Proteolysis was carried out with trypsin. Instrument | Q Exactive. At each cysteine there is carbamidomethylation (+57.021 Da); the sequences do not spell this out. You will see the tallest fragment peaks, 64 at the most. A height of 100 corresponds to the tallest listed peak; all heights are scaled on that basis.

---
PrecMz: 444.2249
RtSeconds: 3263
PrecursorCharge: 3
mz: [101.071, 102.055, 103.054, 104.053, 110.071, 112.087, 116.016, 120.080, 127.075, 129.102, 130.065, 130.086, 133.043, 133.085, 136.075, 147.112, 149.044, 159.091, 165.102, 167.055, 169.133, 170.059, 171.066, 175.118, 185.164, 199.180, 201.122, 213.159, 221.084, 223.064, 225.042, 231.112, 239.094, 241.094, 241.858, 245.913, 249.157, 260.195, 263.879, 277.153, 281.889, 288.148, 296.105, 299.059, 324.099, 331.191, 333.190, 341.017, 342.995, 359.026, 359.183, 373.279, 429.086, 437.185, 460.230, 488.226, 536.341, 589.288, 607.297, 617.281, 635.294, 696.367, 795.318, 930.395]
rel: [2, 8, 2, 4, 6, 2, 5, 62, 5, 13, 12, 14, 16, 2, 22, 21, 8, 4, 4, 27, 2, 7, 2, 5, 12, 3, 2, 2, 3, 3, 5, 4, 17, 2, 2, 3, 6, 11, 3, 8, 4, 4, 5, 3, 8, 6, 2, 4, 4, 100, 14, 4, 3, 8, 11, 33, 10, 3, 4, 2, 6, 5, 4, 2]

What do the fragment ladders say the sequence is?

The 3+ precursor ion, m/z 444.2249, has neutral mass 1329.653 Da.

With water plus a proton (19.018) as the starting point, the y ladder from the C-terminus reads:
y1 147.112: +128.094 = K
y2 260.195: +113.083 = L/I
y3 373.279: +113.084 = L/I
y4 536.341: +163.062 = Y
y5 696.367: +160.026 = C(+57.02)
From the final y ion to the full peptide (MH+): 634.29 = an open gap

b series, reading in from the N-terminus, initial value a proton (1.007):
b2 288.148: +287.141 = a gap that could be M + R, or T + W
b3 359.183: +71.035 = A
b4 488.226: +129.043 = E
b5 635.294: +147.068 = F
b6 795.318: +160.024 = C(+57.02)

From these steps alone: (287.141 Da)AEFCYLLK. L stands for leucine or isoleucine, which have the same mass.

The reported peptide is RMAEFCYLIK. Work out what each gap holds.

RM accounts for the 287.141 gap (calc. 287.142).
Total: 1329.657 Da calculated, 1329.653 Da from the precursor.

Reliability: firm, 99%
Peak annotations: {"immonium E": 102.055, "immonium M": 104.053, "immonium R-NH3": 112.087, "immonium F": 120.080, "y1-H2O+": 129.102, "y1-NH3+": 130.086, "immonium C(cam)": 133.043, "immonium Y": 136.075, "y1+": 147.112, "y2+": 260.195, "b2+": 288.148, "a3+": 331.191, "b3+": 359.183, "y3+": 373.279, "int. CYL": 437.185, "a4+": 460.230, "b4+": 488.226, "y4+": 536.341, "a5+": 607.297, "b5-H2O+": 617.281, "b5+": 635.294, "y5+": 696.367, "b6+": 795.318}